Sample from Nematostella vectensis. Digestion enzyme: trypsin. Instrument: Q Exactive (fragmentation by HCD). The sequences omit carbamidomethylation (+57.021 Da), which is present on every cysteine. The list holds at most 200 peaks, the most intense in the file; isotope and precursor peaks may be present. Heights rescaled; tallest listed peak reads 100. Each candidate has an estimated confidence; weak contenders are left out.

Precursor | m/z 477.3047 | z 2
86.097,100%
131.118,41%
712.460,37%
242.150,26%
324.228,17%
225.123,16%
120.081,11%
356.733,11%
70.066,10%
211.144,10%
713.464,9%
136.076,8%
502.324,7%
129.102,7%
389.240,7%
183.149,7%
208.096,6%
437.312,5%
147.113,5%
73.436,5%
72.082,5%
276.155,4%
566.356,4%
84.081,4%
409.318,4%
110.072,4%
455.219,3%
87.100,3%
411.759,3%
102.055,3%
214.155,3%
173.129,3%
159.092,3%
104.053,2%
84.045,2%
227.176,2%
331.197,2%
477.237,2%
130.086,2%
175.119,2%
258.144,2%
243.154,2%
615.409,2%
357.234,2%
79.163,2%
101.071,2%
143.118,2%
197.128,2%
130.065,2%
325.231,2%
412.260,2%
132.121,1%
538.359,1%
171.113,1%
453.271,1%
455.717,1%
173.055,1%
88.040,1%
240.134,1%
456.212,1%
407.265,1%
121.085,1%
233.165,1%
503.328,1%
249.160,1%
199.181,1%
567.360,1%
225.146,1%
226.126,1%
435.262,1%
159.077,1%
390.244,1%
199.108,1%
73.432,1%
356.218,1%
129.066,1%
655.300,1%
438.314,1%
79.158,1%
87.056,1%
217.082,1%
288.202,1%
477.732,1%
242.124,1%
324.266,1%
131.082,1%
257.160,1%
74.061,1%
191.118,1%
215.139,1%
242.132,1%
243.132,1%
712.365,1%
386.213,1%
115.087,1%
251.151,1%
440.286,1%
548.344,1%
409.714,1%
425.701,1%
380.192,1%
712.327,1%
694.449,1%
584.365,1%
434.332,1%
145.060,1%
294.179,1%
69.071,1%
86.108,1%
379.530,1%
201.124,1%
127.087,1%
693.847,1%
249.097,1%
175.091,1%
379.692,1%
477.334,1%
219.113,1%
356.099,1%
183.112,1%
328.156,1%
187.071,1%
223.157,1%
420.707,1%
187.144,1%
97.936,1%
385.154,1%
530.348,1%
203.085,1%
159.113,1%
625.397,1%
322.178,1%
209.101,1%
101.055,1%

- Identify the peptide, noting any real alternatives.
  {"LQPILIEK": "99%"}

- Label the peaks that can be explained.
    147.113 y1 +K
  276.155 y2 +E
  389.240 y3 +I
  502.324 y4 +L
  615.409 y5 +I
  712.460 y6 +P
  356.733 y6++
  242.150 b2 +LQ
  129.102 y1-H2O
  130.086 y1-NH3
  258.144 y2-H2O
  694.449 y6-H2O
  411.759 y7-H2O++
  225.123 b2-NH3
  322.178 b3-NH3
  435.262 b4-NH3
  548.344 b5-NH3
  214.155 a2
  183.149 PI-CO internal
  199.181 IL-CO internal
  211.144 PI internal
  215.139 IE-CO internal
  227.176 IL internal
  243.132 IE internal
  324.228 PIL internal
  356.218 LIE internal
  437.312 PILI internal
  566.356 PILIE internal
  70.066 imm. P
  84.045 imm. E-H2O
  84.081 imm. K-NH3
  86.097 imm. L/I
  101.071 imm. Q
  102.055 imm. E
  87.100 imm. L/I M+1
  226.126 b2-NH3 M+1
  243.154 b2 M+1
  325.231 PIL internal M+1
  357.234 y6++ M+1
  390.244 y3 M+1
  412.260 y7-H2O++ M+1
  438.314 PILI internal M+1
  503.328 y4 M+1
  567.360 PILIE internal M+1
  713.464 y6 M+1

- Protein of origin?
  Prefoldin subunit 5 (NEMVEDRAFT_v1g162962, A7RUT5), residues 120 to 127.

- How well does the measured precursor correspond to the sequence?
  The m/z calculates to 477.3051, so the error is -0.9 ppm.

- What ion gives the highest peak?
  At m/z 86.097 the ion is imm. L/I, which denotes the immonium ion of leucine or isoleucine.